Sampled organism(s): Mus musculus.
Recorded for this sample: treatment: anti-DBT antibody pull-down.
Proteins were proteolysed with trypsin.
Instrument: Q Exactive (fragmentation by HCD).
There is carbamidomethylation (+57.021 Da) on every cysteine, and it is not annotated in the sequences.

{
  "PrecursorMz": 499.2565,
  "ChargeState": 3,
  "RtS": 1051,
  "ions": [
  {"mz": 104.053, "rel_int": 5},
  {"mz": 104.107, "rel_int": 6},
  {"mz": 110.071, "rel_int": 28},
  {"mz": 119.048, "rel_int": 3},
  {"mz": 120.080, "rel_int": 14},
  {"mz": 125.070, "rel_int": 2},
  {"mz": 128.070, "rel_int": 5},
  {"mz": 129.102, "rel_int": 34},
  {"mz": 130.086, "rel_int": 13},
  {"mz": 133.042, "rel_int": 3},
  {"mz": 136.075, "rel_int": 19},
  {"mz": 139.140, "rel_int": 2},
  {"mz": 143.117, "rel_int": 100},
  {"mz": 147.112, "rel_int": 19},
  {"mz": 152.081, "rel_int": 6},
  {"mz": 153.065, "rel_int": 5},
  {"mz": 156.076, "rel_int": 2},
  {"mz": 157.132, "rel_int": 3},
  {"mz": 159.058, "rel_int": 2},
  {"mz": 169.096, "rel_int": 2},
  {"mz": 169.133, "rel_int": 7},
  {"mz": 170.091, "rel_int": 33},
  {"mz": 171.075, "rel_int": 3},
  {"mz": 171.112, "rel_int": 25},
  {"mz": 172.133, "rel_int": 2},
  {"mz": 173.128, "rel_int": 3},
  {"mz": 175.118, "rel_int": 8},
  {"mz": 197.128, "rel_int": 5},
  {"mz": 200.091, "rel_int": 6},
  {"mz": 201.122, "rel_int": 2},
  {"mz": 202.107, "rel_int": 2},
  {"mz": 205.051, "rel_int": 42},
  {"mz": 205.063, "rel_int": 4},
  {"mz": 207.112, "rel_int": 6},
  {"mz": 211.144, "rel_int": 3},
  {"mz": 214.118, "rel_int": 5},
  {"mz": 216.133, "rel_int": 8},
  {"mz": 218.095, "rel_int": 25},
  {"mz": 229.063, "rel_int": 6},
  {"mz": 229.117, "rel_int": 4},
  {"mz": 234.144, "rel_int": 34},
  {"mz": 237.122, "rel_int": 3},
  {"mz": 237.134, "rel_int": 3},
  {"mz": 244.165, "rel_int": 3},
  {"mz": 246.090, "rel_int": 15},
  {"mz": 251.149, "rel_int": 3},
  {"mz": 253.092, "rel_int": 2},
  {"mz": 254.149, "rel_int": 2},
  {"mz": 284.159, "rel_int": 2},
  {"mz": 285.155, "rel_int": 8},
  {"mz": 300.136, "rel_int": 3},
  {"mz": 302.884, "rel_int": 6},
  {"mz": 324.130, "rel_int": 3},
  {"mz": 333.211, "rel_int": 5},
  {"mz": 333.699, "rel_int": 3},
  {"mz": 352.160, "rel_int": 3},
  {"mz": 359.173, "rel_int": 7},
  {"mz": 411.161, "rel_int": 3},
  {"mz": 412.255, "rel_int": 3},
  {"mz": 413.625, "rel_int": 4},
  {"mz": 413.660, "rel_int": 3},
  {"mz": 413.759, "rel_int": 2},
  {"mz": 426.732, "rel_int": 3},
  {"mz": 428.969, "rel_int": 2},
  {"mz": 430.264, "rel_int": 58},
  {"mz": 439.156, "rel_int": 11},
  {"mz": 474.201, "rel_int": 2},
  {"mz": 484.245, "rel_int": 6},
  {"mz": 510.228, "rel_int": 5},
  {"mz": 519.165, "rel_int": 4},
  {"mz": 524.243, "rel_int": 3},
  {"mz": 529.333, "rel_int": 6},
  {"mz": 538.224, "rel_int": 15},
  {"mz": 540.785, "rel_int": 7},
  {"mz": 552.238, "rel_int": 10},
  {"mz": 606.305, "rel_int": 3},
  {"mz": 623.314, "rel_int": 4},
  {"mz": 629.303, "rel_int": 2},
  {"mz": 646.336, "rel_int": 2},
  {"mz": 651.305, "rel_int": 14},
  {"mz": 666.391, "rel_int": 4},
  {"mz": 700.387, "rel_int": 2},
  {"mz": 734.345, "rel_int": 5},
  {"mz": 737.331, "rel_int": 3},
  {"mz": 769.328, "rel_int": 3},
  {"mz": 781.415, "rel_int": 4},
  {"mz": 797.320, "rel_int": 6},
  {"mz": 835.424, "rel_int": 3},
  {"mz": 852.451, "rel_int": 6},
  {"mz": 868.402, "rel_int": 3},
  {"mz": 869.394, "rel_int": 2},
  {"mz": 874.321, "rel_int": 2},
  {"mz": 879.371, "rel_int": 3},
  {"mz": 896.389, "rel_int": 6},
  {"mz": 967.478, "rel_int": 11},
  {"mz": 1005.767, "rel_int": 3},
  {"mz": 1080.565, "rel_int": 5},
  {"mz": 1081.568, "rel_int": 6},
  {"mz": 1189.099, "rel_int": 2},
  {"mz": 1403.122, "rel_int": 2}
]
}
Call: AVNMLDADHVPVSK (0.99)
Modified residues: none | Calculated monoisotopic mass: 1494.7501 Da | Precursor mass error: -1.6 ppm | Matched intensity: 60% | Cleavages seen: 12 of 13 | Taxon: Mus musculus
Peak assignments: 147.112 (y1); 234.144 (y2); 333.211 (y3); 430.264 (y4); 529.333 (y5); 666.391 (y6); 333.699 (y6^2); 781.415 (y7); 852.451 (y8); 426.732 (y8^2); 967.478 (y9); 484.245 (y9^2); 1080.565 (y10); 540.785 (y10^2); 606.305 (y11^2); 171.112 (b2); 285.155 (b3); 129.102 (y1-H2O); 130.086 (y1-NH3); 216.133 (y2-H2O); 412.255 (y4-H2O); 835.424 (y8-NH3); 143.117 (a2); 169.133 (internal VP-CO); 197.128 (internal VP); 201.122 (internal LD-CO); 214.118 (internal VN); 218.095 (internal NM-CO); 229.117 (internal LD); 237.134 (internal HV); 246.090 (internal NM); 253.092 (internal DH); 284.159 (internal PVS); 324.130 (internal ADH); 352.160 (internal DHV); 359.173 (internal NML); 439.156 (internal DADH); 474.201 (internal NMLD); 104.053 (imm. M); 110.071 (imm. H); 1081.568 (y10 M+1)